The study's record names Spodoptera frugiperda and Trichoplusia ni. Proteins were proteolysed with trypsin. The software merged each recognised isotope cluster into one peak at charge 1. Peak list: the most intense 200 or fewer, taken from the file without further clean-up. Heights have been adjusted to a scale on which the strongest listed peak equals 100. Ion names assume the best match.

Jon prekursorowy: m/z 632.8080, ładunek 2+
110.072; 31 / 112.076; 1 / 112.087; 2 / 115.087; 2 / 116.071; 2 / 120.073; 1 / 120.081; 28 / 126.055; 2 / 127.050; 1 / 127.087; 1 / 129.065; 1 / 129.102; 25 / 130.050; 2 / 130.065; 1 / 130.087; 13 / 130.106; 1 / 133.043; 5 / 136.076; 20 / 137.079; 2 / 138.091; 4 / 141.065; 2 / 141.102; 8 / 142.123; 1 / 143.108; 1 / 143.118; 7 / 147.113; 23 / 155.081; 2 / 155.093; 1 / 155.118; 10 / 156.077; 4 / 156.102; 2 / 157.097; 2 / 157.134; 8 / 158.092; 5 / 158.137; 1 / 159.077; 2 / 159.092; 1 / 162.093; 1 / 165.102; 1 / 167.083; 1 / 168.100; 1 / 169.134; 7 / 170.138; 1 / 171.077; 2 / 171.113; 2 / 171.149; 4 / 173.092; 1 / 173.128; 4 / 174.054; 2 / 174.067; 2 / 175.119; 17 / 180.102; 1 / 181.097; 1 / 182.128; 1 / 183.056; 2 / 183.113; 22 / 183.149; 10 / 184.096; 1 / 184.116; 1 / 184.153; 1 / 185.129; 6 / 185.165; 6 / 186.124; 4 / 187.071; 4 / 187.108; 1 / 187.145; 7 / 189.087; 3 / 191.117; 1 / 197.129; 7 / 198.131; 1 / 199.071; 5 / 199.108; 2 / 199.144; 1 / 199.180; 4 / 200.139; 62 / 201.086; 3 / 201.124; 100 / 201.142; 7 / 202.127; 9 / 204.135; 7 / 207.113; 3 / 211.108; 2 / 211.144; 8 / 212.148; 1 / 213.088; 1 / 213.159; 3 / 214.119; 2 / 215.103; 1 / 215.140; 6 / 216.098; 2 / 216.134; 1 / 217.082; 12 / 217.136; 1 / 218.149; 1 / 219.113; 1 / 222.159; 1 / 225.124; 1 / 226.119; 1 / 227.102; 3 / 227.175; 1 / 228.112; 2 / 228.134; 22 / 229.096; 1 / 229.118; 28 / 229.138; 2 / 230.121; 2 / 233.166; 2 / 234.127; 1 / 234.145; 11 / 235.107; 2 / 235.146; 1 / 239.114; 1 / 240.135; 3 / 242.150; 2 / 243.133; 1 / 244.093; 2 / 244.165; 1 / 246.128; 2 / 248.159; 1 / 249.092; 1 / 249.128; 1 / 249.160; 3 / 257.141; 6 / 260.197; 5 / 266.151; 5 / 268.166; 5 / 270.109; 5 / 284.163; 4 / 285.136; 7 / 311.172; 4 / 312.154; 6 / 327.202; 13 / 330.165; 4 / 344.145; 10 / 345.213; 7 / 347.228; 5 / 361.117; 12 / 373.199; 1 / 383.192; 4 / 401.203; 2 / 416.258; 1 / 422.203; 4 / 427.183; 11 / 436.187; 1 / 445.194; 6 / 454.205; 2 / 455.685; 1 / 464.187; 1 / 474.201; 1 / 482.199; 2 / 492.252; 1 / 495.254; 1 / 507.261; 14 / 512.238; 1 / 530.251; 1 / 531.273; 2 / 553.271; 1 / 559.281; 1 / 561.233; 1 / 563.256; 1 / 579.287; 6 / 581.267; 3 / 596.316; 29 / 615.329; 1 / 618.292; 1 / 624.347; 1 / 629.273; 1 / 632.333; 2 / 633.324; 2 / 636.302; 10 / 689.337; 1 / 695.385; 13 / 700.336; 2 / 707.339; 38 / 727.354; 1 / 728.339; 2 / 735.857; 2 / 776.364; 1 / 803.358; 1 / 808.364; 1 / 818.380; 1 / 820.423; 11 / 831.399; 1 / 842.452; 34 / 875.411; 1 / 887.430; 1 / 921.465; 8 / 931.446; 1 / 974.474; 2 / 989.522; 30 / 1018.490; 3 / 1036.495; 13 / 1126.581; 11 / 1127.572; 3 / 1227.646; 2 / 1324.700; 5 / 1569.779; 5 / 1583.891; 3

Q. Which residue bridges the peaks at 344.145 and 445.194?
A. With a residue mass of 101.048, threonine (T) matches the gap of 101.049.

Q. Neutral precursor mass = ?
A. A neutral mass of 1263.601 Da follows from (m/z − 1.00728) × 2.

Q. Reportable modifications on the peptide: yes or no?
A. Yes. Modification entry: carbamidomethylation on C8.

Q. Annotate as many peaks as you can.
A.
147.113	y1 +K
234.145	y2 +S
347.228	y3 +L
507.261	y4 +C[+57.0215]
636.302	y5 +E
707.339	y6 +A
820.423	y7 +I
921.465	y8 +T
1036.495	y9 +D
229.118	b2 +DL
344.145	b3 +D
445.194	b4 +T
129.102	y1-H2O
130.087	y1-NH3
216.134	y2-H2O
618.292	y5-H2O
1018.490	y9-H2O
211.108	b2-H2O
427.183	b4-H2O
201.124	a2
312.154	int LDT-H2O
330.165	int LDT
361.117	int AEC[+57.0215]
401.203	int DTIA
474.201	int IAEC[+57.0215]
133.043	immonium C(cam)
202.127	a2 13C
230.121	b2 13C

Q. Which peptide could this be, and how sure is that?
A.
  DLDTIAEC[+57.0215]LSK (99%)

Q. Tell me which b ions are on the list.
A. b2, b3 and b4.

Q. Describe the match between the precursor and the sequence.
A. The theoretical m/z is 632.8081, which gives an error of -0.2 ppm.